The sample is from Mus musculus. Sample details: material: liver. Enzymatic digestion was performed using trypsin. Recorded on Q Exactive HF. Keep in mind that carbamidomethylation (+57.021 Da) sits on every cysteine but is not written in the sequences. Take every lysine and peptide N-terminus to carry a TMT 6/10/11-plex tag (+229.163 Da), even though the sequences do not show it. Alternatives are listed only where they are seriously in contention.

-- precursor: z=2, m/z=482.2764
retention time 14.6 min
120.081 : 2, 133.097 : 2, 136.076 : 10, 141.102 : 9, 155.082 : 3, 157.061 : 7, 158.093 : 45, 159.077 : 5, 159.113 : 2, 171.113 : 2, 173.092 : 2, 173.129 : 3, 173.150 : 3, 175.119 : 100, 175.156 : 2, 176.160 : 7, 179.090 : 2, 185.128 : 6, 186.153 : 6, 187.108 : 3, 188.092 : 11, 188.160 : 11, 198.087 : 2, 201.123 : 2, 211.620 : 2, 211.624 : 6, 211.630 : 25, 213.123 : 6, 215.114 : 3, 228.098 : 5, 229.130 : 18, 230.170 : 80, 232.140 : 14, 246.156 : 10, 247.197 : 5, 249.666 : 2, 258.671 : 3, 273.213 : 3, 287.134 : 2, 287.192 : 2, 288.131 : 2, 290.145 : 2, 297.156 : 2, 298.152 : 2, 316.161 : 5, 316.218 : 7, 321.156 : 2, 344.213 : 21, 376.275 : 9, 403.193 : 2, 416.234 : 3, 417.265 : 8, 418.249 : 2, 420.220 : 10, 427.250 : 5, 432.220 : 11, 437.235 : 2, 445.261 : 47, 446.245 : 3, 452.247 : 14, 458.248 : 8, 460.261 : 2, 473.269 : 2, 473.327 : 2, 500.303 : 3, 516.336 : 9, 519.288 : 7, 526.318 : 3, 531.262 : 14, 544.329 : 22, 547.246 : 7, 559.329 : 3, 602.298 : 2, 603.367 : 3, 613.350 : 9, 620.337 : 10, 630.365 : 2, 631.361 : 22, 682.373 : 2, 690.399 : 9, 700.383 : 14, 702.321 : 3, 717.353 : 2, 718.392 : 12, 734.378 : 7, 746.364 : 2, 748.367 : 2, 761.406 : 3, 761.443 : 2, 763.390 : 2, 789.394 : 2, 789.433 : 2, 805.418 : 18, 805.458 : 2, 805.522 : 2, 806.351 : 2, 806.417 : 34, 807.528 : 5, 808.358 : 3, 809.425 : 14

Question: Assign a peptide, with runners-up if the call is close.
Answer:
1. NTVSSAR, probability 99%

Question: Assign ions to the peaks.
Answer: y1+ = 175.119, y2+ = 246.156, y4+ = 420.220, y5+ = 519.288, y6+ = 620.337, b1+ = 344.213, b2+ = 445.261, b3+ = 544.329, b4+ = 631.361, b5+ = 718.392, b6+ = 789.433, y1-NH3+ = 158.093, y2-NH3+ = 229.130, y3-NH3+ = 316.161, y4-NH3+ = 403.193, b2-H2O+ = 427.250, b3-H2O+ = 526.318, b4-H2O+ = 613.350, b5-H2O+ = 700.383, a1+ = 316.218, a2+ = 417.265, a3+ = 516.336, a4+ = 603.367, a5+ = 690.399, precursor-H2O++ = 473.269, int SA = 159.077, int VS-CO = 159.113, int TV-CO = 173.129, int VS = 187.108, int TV = 201.123, intact tag = 230.170

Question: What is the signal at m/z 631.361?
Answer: mz=631.361; ion=b4+; description=the first 4 residues (NTVS), charge 1+